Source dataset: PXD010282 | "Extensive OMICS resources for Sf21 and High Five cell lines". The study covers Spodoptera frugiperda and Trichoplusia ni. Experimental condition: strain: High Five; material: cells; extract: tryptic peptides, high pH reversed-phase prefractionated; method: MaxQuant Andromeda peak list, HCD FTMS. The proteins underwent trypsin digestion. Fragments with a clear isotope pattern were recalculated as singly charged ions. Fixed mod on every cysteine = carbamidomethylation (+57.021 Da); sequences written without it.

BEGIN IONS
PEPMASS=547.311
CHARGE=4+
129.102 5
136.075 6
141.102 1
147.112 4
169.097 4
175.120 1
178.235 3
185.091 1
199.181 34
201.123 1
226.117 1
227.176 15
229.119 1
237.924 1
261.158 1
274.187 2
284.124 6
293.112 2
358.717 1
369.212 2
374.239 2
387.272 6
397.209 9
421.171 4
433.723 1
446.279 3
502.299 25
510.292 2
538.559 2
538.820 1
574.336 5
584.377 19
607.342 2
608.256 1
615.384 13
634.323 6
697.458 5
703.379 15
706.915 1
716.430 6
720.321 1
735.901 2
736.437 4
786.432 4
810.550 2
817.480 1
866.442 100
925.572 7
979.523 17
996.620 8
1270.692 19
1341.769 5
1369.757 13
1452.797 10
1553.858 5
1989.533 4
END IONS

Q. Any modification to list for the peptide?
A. No, none.

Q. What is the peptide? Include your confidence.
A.
* KAGVYDPNRVLGVTTLDIVR	99%

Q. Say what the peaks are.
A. 136.08 Y immonium | 175.12 y_1 | 274.19 y_2 | 358.72 y_6 2+ | 387.27 y_3 | 502.30 y_4 | 607.34 b_11 2+ | 615.38 y_5 | 634.32 b_6 | 716.43 y_6 | 735.90 b_14 2+ | 786.43 b_15 2+ | 817.48 y_7 | 1270.69 b_12 | 1341.77 a_13 | 1369.76 b_13 | 1452.80 b_14-H2O | 1553.86 b_15-H2O